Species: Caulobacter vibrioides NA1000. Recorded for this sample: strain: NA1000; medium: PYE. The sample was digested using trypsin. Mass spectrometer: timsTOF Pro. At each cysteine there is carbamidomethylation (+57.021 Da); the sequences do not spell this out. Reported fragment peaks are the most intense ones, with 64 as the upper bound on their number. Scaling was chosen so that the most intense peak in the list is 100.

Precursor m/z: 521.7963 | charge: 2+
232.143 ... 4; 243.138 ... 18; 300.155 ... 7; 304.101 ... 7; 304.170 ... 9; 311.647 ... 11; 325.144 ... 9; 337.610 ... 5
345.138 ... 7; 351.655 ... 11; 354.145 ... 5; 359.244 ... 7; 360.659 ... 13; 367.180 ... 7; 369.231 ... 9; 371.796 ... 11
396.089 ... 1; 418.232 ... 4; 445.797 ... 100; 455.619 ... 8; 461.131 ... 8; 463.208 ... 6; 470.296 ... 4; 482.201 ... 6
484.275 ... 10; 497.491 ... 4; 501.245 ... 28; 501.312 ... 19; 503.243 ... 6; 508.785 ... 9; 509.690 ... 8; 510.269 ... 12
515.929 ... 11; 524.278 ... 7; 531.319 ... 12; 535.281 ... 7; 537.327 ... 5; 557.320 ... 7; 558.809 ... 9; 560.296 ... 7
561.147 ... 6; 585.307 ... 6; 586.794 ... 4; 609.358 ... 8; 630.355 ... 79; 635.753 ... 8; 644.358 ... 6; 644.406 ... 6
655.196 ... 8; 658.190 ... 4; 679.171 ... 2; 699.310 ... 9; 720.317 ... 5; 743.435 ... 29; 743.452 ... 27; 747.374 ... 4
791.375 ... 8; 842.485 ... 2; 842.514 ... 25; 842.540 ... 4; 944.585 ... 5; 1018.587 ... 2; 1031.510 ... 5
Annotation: y3 +ALR 359.244 | y5 +AA 501.312 | y6 +E 630.355 | y7 +I 743.435 | y8 +V 842.514 | b3 +EAV 300.155 | b5-H2O 524.278
Candidate peptides:
* EAVIEAAALR (prob. 0.99)
Mass error: -3.7 ppm; Intensity explained: 24%; Organism: Caulobacter vibrioides; Measured neutral mass: 1041.578 Da